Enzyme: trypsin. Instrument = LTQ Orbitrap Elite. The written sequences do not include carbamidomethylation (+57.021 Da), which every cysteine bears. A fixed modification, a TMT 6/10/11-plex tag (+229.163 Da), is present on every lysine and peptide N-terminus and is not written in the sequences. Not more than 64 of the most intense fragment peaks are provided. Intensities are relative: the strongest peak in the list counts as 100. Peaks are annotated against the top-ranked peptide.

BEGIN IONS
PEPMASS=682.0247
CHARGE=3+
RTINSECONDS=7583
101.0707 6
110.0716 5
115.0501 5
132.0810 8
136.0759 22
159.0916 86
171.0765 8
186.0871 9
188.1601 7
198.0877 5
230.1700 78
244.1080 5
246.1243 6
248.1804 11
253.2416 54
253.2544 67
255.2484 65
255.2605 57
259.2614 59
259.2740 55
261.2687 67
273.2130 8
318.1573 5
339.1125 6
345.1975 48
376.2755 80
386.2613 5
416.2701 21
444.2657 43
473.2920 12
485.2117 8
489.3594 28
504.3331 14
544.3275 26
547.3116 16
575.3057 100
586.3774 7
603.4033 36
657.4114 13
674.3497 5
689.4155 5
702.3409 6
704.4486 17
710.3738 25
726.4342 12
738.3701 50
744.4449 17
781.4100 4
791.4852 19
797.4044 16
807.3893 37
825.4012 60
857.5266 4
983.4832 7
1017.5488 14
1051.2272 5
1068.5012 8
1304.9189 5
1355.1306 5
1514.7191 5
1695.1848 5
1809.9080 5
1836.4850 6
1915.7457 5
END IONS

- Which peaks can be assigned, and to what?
  y1 +K = 376.2755; y2 +I = 489.3594; y3 +N = 603.4033; y4 +T = 704.4486; y5 +S = 791.4852; b1 +D = 345.1975; b2 +V = 444.2657; b3 +M = 575.3057; b4 +Y = 738.3701; b5 +S = 825.4012; b7 +WG = 1068.5012; y3-17 = 586.3774; b5-18 = 807.3893; a2 = 416.2701; a3 = 547.3116; a4 = 710.3738; a5 = 797.4044; int. GG = 115.0501; int. GQ = 186.0871; int. WG = 244.1080; Imm-Q = 101.0707; Imm-Y = 136.0759; Imm-W = 159.0916; intact tag = 230.1700

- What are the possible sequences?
    DVMYSWGGQSTNIK, 99%

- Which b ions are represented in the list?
  b1, b2, b3, b4, b5 and b7.

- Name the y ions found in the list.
  y1, y2, y3, y4 and y5.

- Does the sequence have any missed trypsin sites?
  No missed cleavages.

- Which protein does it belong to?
  Neural cell adhesion molecule (MGAL_10B029499, A0A8B6EE91), residues 418 to 431.